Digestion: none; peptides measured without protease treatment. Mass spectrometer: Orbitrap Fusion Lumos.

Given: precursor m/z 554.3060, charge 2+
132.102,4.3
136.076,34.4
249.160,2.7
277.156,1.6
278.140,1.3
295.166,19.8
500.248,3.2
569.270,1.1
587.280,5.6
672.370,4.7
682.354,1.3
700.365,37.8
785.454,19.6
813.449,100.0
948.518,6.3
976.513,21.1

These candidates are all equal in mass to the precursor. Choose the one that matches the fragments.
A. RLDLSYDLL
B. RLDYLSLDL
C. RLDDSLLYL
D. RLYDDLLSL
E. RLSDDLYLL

Final answer: C, RLDDSLLYL.

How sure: 99%
Annotation: y1 at 132.10; y2 at 295.17; b4 at 500.25; b5 at 587.28; b6 at 700.37; b7 at 813.45; b8 at 976.51; y2-18 at 277.16; b5-18 at 569.27; b6-18 at 682.35; a6 at 672.37; a7 at 785.45; a8 at 948.52; imm. Y at 136.08